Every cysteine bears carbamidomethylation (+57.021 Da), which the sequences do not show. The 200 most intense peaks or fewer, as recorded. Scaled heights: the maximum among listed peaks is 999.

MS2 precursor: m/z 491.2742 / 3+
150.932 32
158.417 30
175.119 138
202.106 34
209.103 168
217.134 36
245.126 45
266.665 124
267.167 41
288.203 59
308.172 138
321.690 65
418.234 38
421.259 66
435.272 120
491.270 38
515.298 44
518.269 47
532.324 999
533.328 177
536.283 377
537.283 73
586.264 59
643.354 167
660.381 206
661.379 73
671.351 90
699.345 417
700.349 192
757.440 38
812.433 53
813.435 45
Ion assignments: 175.119 [y1 +R], 288.203 [y2 +L], 435.272 [y3 +F], 532.324 [y4 +P], 266.665 [y4++], 660.381 [y5 +Q], 209.103 [b2 +HA], 308.172 [b3 +V], 421.259 [b4 +I], 536.283 [b5 +D], 699.345 [b6 +Y], 812.433 [b7 +L], 515.298 [y4-NH3], 643.354 [y5-NH3], 518.269 [b5-H2O], 671.351 [a6], 217.134 [internal PF-CO], 245.126 [internal PF], 267.167 [y4++ iso1], 533.328 [y4 iso1], 537.283 [b5 iso1], 661.379 [y5 iso1], 700.349 [b6 iso1], 813.435 [b7 iso1]
Possible peptides: {"HAVIDYLQPFLR": "99%"}
Modified residues: none; Chemical formula: C70H106N18O17; Mass error: +1.7 ppm; From protein: Solute-binding protein family 3/N-terminal domain-containing protein (RvY_06352-1, A0A1D1UY86); Protein's organism: Ramazzottius varieornatus; Order not fixed by the main ion series: H1-A2

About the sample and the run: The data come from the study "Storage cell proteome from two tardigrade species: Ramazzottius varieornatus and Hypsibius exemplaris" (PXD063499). The study covers Ramazzottius varieornatus and Hypsibius exemplaris. Storage cells from 100 starved adults per replicate isolated in HBSS, filtered (35 µm), processed with iST kit (lysis, trypsin digestion); nanoLC C18 120 min gradient, Orbitrap Exploris 480 with FAIMS (CV -45/-60), DDA HCD. Experimental condition: material: storage cells; treatment: starved 48 h. The enzyme used for digestion was trypsin. Tandem mass spectra were obtained on Orbitrap Exploris 480 by means of HCD fragmentation.